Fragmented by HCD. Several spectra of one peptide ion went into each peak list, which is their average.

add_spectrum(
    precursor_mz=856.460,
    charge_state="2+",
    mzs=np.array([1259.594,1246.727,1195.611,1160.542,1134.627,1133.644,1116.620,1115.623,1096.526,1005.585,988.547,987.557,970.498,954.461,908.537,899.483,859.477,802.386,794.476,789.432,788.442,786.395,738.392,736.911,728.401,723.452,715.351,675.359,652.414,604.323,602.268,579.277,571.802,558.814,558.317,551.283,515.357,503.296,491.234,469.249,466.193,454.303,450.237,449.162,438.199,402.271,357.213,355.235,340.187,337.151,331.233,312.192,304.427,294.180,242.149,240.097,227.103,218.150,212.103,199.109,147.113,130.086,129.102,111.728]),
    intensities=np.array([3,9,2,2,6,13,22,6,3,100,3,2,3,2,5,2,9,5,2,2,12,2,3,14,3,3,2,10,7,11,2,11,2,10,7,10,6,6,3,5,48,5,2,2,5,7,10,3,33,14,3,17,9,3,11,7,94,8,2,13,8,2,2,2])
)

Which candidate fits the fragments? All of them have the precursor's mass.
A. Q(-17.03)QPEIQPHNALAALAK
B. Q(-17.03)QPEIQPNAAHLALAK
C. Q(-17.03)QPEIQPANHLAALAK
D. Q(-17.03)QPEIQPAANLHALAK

The answer is B.

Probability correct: 0.99
Interpreted peaks: 1005.585 y10, 227.103 int. PE, 466.193 b4, 340.187 int. PEI, 1116.620 y11-NH3, 736.911 y14 2+, 337.151 b3, 199.109 int. PE-CO, 1133.644 y11, 242.149 int. IQ, 579.277 b5, 604.323 int. PNAAHL, 551.283 a5, 558.814 y11-NH3 2+, 1246.727 y12, 218.150 y2, 147.113 y1, 652.414 y6, 240.097 b2, 402.271 y4, 503.296 y10 2+, 515.357 y5, 438.199 a4, 908.537 y9, 491.234 int. PNAAH, 331.233 y3, 728.401 y14-NH3 2+, 723.452 y7, 449.162 b4-NH3, 130.086 y1-NH3, 129.102 y1-H2O, 212.103 a2